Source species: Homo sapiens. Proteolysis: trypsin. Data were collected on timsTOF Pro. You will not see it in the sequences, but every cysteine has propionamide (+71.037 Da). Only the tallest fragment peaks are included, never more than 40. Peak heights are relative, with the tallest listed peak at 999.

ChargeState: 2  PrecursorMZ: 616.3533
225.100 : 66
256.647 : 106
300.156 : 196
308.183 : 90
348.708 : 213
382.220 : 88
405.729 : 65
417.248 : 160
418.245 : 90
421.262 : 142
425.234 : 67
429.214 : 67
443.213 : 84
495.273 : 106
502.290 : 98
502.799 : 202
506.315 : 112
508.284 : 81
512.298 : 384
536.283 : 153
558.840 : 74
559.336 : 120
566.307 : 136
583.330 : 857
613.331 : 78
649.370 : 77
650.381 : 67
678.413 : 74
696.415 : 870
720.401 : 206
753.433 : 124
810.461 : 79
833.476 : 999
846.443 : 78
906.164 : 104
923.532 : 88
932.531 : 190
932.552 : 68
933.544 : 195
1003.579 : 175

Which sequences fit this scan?
DLAVHIAHSLR
Match probability: 0.99
Runners-up: none close

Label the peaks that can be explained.
m/z 512.298: y_4
m/z 583.330: y_5
m/z 696.415: y_6
m/z 348.708: y_6++
m/z 833.476: y_7
m/z 417.248: y_7++
m/z 932.552: y_8
m/z 1003.579: y_9
m/z 502.290: y_9++
m/z 558.840: y_10++
m/z 300.156: b_3
m/z 536.283: b_5
m/z 649.370: b_6
m/z 720.401: b_7
m/z 495.273: y_4-NH3
m/z 566.307: y_5-NH3
m/z 678.413: y_6-H2O
m/z 225.100: HS internal